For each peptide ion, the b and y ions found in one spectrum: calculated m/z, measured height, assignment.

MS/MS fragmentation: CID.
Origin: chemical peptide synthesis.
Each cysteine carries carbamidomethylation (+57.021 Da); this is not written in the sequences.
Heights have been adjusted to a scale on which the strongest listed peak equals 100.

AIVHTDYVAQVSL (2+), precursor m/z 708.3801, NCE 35
219.134 5 y2
318.202 7 y3
421.256 1 b4
446.261 6 y4
485.753 8 b9^2+
517.298 12 y5
549.783 54 b10^2+
566.785 2 y10^2+
599.317 100 b11^2+
616.366 6 y6
637.330 5 b6
642.833 68 b12^2+
672.862 4 y12^2+
779.430 1 y7
800.394 5 b7
899.462 30 b8
970.499 17 b9
1098.558 33 b10
1132.563 1 y10
1197.626 22 b11

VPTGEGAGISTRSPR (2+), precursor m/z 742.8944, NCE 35
272.172 8 y2
298.176 3 b3
355.198 4 b4
359.204 18 y3
408.738 2 y7^2+
437.249 3 y8^2+
472.767 6 y9^2+
484.240 12 b5
501.278 100 y10^2+
515.305 4 y4
541.262 6 b6
563.796 4 b12^2+
565.799 7 y11^2+
594.310 25 y12^2+
607.312 5 b13^2+
612.299 8 b7
616.353 9 y5
644.834 32 y13^2+
655.839 9 b14^2+
669.320 15 b8
693.360 60 y14^2+
703.385 25 y6
782.404 7 b9
816.469 3 y7
869.436 4 b10
873.490 6 y8
944.527 3 y9
970.484 2 b11
1001.549 13 y10
1126.585 17 b12
1130.591 1 y11
1187.613 1 y12
1213.617 7 b13
1288.660 3 y13
1310.670 5 b14

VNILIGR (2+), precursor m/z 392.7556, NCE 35
175.119 5 y1
214.119 73 b2
232.140 25 y2
286.200 6 y5^2+
327.203 51 b3
343.221 2 y6^2+
345.224 63 y3
440.287 20 b4
458.309 100 y4
553.371 11 b5
571.393 88 y5
610.392 2 b6
685.436 9 y6

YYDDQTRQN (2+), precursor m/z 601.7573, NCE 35
261.119 6 y2
323.667 1 y5^2+
327.134 22 b2
417.220 28 y3
438.694 4 y7^2+
442.161 16 b3
518.268 35 y4
520.226 10 y8^2+
535.731 22 b8^2+
557.188 15 b4
646.327 21 y5
685.246 14 b5
761.354 22 y6
786.294 7 b6
876.381 100 y7
942.395 23 b7
1039.444 4 y8
1070.454 12 b8